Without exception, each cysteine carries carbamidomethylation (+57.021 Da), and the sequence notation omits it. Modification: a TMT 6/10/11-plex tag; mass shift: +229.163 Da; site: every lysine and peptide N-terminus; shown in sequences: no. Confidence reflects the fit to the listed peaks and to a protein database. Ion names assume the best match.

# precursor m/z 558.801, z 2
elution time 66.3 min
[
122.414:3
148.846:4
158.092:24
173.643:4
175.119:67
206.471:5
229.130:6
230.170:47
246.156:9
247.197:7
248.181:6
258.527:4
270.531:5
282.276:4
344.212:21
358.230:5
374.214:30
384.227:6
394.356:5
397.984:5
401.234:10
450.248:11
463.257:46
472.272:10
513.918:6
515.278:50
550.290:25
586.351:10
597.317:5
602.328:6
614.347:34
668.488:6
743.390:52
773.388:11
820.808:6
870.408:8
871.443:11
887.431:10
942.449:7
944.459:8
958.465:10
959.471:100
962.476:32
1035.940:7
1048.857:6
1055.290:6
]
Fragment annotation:
175.119  y1
246.156  y2
374.214  y3
602.328  y5
773.388  y7
344.212  b1
401.234  b2
515.278  b3
614.347  b4
743.390  b5
871.443  b6
158.092  y1-NH3
229.130  y2-NH3
597.317  b4-NH3
586.351  a4
550.290  parent-NH3²⁺
230.170  whole tag
Match: NGNVEQAR
Probability: 0.99
Other candidates: none
Elemental formula: C42[13C]4H78N15[15N]O16
Matched intensity: 55%
Backbone bonds with an ion: 7 of 7
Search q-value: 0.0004
Order not shown by the fragments: none

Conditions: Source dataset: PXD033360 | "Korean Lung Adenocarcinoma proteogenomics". The sample analysed here came from Homo sapiens. The sample: material: lung tissue; clinical group: never-smoker lung adenocarcinoma without EGFR or ALK alteration; extract: tryptic peptides, high-pH reversed-phase fraction, global proteome; fraction: 11. The digest was prepared with trypsin. Instrument: Q Exactive, HCD.